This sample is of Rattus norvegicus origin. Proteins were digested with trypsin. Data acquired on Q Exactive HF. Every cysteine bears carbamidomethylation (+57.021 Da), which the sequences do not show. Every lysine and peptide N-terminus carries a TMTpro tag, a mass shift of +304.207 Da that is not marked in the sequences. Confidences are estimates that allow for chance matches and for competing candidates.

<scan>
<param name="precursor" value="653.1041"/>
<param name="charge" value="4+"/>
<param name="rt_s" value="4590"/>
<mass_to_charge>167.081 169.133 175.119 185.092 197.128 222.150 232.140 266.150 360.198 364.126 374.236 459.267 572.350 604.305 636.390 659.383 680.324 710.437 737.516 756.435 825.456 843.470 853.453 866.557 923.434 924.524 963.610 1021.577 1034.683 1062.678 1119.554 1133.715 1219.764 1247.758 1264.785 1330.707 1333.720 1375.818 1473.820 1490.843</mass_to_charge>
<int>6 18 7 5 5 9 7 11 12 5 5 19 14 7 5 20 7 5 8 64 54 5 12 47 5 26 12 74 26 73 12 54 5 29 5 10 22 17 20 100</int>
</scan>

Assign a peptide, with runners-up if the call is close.
KEPVANQDPVS(ph)PSLVQGR 99%

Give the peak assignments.
1490.84 -> b8, 1021.58 -> y10-H3PO4, 1062.68 -> b4, 756.44 -> y7, 1133.72 -> b5, 825.46 -> y8-H3PO4, 866.56 -> b2, 1247.76 -> b6, 1034.68 -> a4, 924.52 -> y9-H3PO4, 1473.82 -> b8-NH3, 659.38 -> y6, 459.27 -> y4, 169.13 -> internal PV-CO, 1375.82 -> b7, 572.35 -> y5, 963.61 -> b3, 1119.55 -> y10, 360.20 -> y3, 737.52 -> b1, 175.12 -> y1, 232.14 -> y2, 167.08 -> internal PS-H2O, 1219.76 -> a6, 185.09 -> internal PS, 364.13 -> internal PVS(ph), 197.13 -> internal PV, 923.43 -> y8

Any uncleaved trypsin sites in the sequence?
missed=1; after K1.

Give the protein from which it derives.
Muscarinic acetylcholine receptor M2 (Chrm2, P10980), residues 222 to 239.